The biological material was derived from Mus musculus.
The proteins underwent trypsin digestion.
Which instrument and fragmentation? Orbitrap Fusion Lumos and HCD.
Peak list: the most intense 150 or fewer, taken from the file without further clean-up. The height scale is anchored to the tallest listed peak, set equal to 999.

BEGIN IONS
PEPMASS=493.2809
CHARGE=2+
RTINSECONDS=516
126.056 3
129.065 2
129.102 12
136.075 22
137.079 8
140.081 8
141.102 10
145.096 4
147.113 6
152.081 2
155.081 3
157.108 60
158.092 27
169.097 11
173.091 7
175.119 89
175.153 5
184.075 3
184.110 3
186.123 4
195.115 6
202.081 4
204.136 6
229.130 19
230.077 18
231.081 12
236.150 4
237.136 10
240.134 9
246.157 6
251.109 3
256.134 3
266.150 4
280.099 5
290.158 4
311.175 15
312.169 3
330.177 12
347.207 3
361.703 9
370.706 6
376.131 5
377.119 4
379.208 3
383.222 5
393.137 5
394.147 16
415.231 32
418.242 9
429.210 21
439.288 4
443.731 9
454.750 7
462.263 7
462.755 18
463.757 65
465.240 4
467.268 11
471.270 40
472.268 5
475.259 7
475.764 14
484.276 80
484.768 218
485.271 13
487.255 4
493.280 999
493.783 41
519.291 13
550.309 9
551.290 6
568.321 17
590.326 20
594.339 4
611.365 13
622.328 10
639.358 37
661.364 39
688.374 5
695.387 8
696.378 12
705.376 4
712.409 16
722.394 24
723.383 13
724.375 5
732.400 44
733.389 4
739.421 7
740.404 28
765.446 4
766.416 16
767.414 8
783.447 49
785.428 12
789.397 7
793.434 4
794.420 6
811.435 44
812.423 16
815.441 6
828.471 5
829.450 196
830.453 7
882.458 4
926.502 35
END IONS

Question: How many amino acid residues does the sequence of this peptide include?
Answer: Length: 10 residues.

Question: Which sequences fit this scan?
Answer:
1. RPAAATATAR | 0.99

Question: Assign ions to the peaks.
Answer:
141.102 → internal PA-CO
145.096 → internal AT-CO
155.081 → internal AT-H2O
157.108 → y1-H2O
158.092 → y1-NH3
169.097 → internal PA
173.091 → internal AT
175.119 → y1
229.130 → y2-NH3
236.150 → b2-H2O
237.136 → b2-NH3
240.134 → internal PAA
246.157 → y2
311.175 → b7-H2O++
330.177 → y3-NH3
347.207 → y3
361.703 → b8-H2O++
370.706 → b8++
379.208 → b4-NH3
415.231 → y9++
418.242 → y4
467.268 → b5
484.276 → prec-H2O++
484.768 → prec-NH3++
485.271 → prec-NH3++ isotope
493.280 → prec++
493.783 → prec++ isotope
519.291 → y5
550.309 → b6-H2O
551.290 → b6-NH3
568.321 → b6
590.326 → y6
611.365 → a7
622.328 → b7-NH3
639.358 → b7
661.364 → y7
712.409 → a8
722.394 → b8-H2O
723.383 → b8-NH3
732.400 → y8
740.404 → b8
783.447 → a9
793.434 → b9-H2O
794.420 → b9-NH3
811.435 → b9
812.423 → y9-NH3
829.450 → y9
830.453 → y9 isotope

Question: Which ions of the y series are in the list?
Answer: y1, y2, y3, y4, y5, y6, y7, y8 and y9.

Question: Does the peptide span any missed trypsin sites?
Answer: None.